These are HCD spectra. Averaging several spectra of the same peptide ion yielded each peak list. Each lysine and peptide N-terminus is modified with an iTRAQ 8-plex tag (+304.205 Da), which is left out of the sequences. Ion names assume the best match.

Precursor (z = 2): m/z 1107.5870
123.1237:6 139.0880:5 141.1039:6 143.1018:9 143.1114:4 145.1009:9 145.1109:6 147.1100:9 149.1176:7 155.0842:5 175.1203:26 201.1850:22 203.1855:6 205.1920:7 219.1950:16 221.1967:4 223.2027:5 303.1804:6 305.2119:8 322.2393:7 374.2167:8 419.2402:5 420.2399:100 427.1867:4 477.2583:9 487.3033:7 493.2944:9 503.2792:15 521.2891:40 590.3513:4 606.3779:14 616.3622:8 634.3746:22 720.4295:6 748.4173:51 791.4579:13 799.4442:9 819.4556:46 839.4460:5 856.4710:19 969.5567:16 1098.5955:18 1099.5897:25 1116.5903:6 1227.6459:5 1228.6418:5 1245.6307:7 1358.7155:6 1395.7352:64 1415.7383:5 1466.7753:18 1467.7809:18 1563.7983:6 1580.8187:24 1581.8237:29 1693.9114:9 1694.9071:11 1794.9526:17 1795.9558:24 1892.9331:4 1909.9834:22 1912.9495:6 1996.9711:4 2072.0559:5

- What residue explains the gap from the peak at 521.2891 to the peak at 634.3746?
  The gap comes to 113.0855. The residue that fits is leucine or isoleucine (L/I), residue mass 113.0841.

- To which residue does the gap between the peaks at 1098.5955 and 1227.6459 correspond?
  A residue mass of 129.0426, that of glutamate (E), matches the observed gap of 129.0504.

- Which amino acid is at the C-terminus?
  Arginine, i.e. R.

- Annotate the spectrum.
  175.12 y1 +R; 303.18 y2 +Q; 374.22 y3 +A; 487.30 y4 +L; 799.44 y7 +PSQ; 856.47 y8 +G; 969.56 y9 +L; 1098.60 y10 +E; 1227.65 y11 +E; 1395.74 y13 +PA; 1466.78 y14 +A; 1580.82 y15 +N; 1693.91 y16 +I; 1794.95 y17 +T; 420.24 b1 +D; 521.29 b2 +T; 634.37 b3 +I; 748.42 b4 +N; 819.46 b5 +A; 1116.59 b8 +PAE; 1245.63 b9 +E; 1358.72 b10 +L; 1415.74 b11 +G; 839.45 y8-NH3; 1563.80 y15-NH3; 503.28 b2-H2O; 616.36 b3-H2O; 1581.82 b13-H2O; 493.29 a2; 606.38 a3; 720.43 a4; 791.46 a5; 155.08 int(GP); 427.19 int(PAEE); 305.21 whole tag; 1228.64 y11 iso1; 1467.78 y14 iso1; 1694.91 y16 iso1; 1795.96 y17 iso1

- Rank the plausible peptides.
  DTINAPAEELGPSQLAQR [99%]